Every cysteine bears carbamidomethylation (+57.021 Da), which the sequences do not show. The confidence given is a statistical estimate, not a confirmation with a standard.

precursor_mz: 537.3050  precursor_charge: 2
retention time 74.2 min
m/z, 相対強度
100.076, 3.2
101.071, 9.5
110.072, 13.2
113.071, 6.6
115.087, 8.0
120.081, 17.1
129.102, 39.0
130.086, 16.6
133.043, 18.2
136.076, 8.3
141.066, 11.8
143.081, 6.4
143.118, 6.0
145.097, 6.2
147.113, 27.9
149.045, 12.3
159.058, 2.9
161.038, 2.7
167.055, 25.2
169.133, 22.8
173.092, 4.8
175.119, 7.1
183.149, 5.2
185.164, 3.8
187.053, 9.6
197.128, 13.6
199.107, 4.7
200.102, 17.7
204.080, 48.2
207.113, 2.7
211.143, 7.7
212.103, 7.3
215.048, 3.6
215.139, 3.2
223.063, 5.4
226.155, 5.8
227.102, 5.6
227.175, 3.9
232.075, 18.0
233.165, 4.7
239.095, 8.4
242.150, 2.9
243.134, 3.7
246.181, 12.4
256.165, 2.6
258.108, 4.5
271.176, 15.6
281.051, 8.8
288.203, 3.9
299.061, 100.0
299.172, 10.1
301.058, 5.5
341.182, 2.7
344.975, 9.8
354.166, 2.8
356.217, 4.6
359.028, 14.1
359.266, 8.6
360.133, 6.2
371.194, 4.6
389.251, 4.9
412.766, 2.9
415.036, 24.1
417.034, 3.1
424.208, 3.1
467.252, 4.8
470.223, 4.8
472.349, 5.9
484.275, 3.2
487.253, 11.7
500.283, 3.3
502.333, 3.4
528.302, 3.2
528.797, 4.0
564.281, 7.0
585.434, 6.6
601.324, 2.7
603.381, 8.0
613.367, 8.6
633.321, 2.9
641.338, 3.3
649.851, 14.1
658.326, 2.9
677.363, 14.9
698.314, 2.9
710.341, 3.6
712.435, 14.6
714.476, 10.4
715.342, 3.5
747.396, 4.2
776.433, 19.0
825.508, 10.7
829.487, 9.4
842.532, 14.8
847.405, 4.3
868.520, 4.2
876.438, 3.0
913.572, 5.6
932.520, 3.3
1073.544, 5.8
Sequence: CAQELLLVK
Chance of being right: 99%
PTMs: only the fixed ones | Theoretical neutral mass: 1072.5951 Da | Precursor error: +0.4 ppm | Matched intensity: 30% | Bond coverage: 8 of 8 | Order taken from the database: none
Peak labels:
  147.113 y1
  246.181 y2
  359.266 y3
  472.349 y4
  585.434 y5
  714.476 y6
  842.532 y7
  913.572 y8
  232.075 b2
  360.133 b3
  715.342 b6
  129.102 y1-H2O
  130.086 y1-NH3
  825.508 y7-NH3
  412.766 y7-H2O(2+)
  698.314 b6-NH3
  133.043 a1
  204.080 a2
  528.302 precursor-H2O(2+)
  356.217 internal ELL
  371.194 internal QEL
  484.275 internal QELL
  101.071 Q immonium
Likely interfering peptide: LPVPKDEPETLTLR (3+, m/z 536.64): y1 175.119, b2 211.143, y2 288.203, y3 389.251, y4 502.333, y5 603.381, y9 1073.544

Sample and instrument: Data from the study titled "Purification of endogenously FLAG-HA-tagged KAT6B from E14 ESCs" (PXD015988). Sample source (organism): Mus musculus. Sample details: strain: E14 embryonic stem cells; material: nuclear extract; genotype: endogenous N-terminal FLAG-HA-tagged Kat6b; treatment: FLAG affinity purification, bait KAT6B; extract: anti-FLAG pull-down eluate, in-gel trypsin digest. Proteins were digested with trypsin. The instrument in this experiment was Orbitrap Fusion Lumos; ions were fragmented by HCD.